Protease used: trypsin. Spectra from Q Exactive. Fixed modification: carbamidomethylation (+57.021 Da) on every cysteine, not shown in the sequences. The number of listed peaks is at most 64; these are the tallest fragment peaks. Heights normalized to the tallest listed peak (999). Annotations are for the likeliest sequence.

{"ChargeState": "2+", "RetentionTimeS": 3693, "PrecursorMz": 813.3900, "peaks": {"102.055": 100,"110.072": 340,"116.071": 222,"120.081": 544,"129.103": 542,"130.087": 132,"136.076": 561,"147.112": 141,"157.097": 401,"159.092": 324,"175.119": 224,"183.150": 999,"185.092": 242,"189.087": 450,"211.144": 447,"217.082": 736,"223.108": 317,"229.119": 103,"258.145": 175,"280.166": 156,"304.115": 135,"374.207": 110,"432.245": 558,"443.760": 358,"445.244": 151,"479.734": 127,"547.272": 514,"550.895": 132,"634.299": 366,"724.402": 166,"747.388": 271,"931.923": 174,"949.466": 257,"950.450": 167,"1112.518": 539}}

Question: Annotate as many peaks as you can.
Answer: y1 (147.112) | y4 (432.245) | y5 (547.272) | y6 (634.299) | y7 (747.388) | y9 (949.466) | y10 (1112.518) | b2 (217.082) | b3 (304.115) | y1-H2O (129.103) | y1-NH3 (130.087) | y2-H2O (258.145) | a2 (189.087) | internal-GV (157.097) | internal-PI-CO (183.150) | internal-SP (185.092) | internal-PI (211.144) | internal-VE (229.119) | internal-PIY (374.207) | internal-PIYA (445.244) | imm E (102.055) | imm Y (136.076)

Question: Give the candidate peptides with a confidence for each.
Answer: SESPIYAMLSN(deam)GVEK
Match confidence: very high, 99%
Next best: -

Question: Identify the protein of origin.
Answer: BMP family ABC transporter substrate-binding protein (tpn, A0A0B7GZX0, Treponema phagedenis), residues 40 to 54.

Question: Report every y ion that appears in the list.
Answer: y1, y4, y5, y6, y7, y9 and y10.